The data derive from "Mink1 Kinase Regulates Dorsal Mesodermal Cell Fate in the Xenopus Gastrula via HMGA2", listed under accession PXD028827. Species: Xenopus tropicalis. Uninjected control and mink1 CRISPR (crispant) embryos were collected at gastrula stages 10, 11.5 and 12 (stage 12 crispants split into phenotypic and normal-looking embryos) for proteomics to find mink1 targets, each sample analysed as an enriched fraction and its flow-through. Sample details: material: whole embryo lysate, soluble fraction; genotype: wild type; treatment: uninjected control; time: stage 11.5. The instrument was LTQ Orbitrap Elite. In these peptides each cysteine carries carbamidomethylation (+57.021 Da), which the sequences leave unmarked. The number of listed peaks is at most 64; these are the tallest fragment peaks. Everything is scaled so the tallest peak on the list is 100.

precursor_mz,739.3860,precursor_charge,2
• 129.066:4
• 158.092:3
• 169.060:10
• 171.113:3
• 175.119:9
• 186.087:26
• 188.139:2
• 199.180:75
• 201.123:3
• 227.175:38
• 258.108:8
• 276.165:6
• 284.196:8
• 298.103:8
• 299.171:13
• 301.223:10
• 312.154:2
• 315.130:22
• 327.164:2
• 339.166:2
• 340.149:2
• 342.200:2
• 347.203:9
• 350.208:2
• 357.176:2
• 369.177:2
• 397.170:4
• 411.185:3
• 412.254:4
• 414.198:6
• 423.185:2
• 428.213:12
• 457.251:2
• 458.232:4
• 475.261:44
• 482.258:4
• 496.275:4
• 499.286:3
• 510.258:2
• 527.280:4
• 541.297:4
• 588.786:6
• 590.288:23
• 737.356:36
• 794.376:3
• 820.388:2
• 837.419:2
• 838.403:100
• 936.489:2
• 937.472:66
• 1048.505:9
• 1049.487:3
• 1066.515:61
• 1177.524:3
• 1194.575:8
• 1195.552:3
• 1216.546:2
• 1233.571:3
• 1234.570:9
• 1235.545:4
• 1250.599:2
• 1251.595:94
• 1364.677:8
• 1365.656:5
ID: ILGQEVTFN[Deamidated]QATR
Match probability: 99%
Error: +0.1 ppm; Cleavages seen: 12 of 12
Fragment ions:
• 129.066:4 "?"
• 158.092:3 "y1-NH3+"
• 169.060:10 "?"
• 171.113:3 "int LG"
• 175.119:9 "y1+"
• 186.087:26 "int GQ"
• 188.139:2 "?"
• 199.180:75 "a2+"
• 201.123:3 "int VT"
• 227.175:38 "b2+"
• 258.108:8 "int QE"
• 276.165:6 "y2+"
• 284.196:8 "b3+"
• 298.103:8 "?"
• 299.171:13 "int LGQ"
• 301.223:10 "?"
• 312.154:2 "?"
• 315.130:22 "int GQE"
• 327.164:2 "?"
• 339.166:2 "int QEV-H2O"
• 340.149:2 "?"
• 342.200:2 "?"
• 347.203:9 "y3+"
• 350.208:2 "?"
• 357.176:2 "int QEV"
• 369.177:2 "?"
• 397.170:4 "?"
• 411.185:3 "?"
• 412.254:4 "b4+"
• 414.198:6 "int GQEV"
• 423.185:2 "?"
• 428.213:12 "int LGQE"
• 457.251:2 "y4-H2O+"
• 458.232:4 "y4-NH3+"
• 475.261:44 "y4+"
• 482.258:4 "?"
• 496.275:4 "?"
• 499.286:3 "?"
• 510.258:2 "?"
• 527.280:4 "?"
• 541.297:4 "b5+"
• 588.786:6 "y10-H2O++"
• 590.288:23 "y5+"
• 737.356:36 "y6+"
• 794.376:3 "?"
• 820.388:2 "y7-H2O+"
• 837.419:2 "?"
• 838.403:100 "y7+"
• 936.489:2 "?"
• 937.472:66 "y8+"
• 1048.505:9 "y9-H2O+"
• 1049.487:3 "y9-NH3+"
• 1066.515:61 "y9+"
• 1177.524:3 "?"
• 1194.575:8 "y10+"
• 1195.552:3 "?"
• 1216.546:2 "?"
• 1233.571:3 "?"
• 1234.570:9 "y11-NH3+"
• 1235.545:4 "?"
• 1250.599:2 "?"
• 1251.595:94 "y11+"
• 1364.677:8 "y12+"
• 1365.656:5 "?"